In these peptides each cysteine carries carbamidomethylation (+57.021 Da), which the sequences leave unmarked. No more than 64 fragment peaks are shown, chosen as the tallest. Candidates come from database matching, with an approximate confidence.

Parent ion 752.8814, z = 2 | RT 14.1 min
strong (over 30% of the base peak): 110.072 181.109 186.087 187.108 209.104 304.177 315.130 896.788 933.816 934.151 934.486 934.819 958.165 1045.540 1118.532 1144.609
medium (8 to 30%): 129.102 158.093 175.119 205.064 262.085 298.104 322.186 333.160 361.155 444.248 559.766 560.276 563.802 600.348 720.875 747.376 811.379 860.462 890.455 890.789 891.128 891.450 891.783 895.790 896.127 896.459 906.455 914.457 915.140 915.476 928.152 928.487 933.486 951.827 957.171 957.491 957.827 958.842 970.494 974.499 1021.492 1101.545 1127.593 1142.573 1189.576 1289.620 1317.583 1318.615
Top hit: M(+15.99)GGVVANISNQKDR
Certainty: 0.99
Modifications: oxidation on M1 | Formula: C60H105N21O22S | Cleavages seen: 8 of 13 | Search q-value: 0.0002 | Stretches of unproven order: M1-G2, S9-D13
Fragment assignments: y1-NH3+ (158.093); y1+ (175.119); b2+ (205.064); b3+ (262.085); a4+ (333.160); b4+ (361.155); y10-H2O++ (563.802); y6+ (747.376); y7+ (860.462); y8+ (974.499); y9+ (1045.540); y10+ (1144.609)

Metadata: In terms of species, the sample is from Vibrio cholerae O1 biovar El Tor str. N16961. The sample: strain: N16961; material: membrane fraction; fraction: gel band 10. Protease for the digest: trypsin. Instrument: Orbitrap Fusion Lumos.